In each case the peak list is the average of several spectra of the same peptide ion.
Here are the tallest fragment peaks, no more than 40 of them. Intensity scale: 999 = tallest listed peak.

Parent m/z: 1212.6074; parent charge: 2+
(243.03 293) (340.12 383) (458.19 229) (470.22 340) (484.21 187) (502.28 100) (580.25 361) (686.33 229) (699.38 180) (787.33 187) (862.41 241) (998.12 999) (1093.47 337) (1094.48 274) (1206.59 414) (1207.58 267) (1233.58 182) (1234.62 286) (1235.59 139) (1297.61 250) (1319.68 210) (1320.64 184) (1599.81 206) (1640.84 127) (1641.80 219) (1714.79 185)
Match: AGANAIVIDSSQGNSIYQLDM[Oxidation]IK
Match confidence: 60%
Alternatives: none
Assignments: 243.03 = y2-NH3, 470.22 = a6, 580.25 = b7-NH3, 1297.61 = y11, 1599.81 = y14, 1714.79 = y15

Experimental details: Biological source: Zea mays. Fragmentation = HCD. Fragment m/z values are accurate only to about 0.5.